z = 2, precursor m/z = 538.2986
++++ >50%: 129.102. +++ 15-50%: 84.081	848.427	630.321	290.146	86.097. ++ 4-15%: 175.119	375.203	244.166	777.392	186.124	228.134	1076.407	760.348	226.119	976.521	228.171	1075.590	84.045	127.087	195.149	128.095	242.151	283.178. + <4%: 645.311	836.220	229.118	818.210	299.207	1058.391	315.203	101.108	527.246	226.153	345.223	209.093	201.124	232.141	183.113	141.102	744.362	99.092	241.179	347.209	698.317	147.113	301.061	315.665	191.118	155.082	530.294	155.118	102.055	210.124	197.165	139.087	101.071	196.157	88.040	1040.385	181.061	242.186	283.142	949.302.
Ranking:
#1 VKAFPKDDR (prob. 0.99)
Theoretical neutral mass: 1074.5822 Da; Error: +0.4 ppm; Bonds covered: 6 of 8; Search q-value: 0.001; Protein: Large ribosomal subunit protein uL3 (RPL3, P14126); Taxon: Saccharomyces cerevisiae; Measured neutral mass: 1074.583 Da
Annotated peaks:
- 175.12: y1
- 290.15: y2
- 630.32: y5
- 315.67: y5(2+)
- 777.39: y6
- 848.43: y7
- 976.52: y8
- 228.17: b2
- 299.21: b3
- 1075.59: parent
- 347.21: internal-KAF
- 84.08: immonium K-NH3
- 88.04: immonium D
- 101.11: immonium K

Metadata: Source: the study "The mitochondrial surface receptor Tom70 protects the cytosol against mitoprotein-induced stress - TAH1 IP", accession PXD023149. Species: Saccharomyces cerevisiae. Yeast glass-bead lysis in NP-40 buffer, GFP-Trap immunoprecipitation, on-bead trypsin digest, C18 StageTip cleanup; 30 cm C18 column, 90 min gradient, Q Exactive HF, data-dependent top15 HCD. Sample conditions: material: cell lysate; extract: GFP-Trap immunoprecipitate. Digestion: trypsin. Data acquired on Q Exactive HF. Where isotope peaks gave a fragment's charge, it was converted to its singly charged m/z.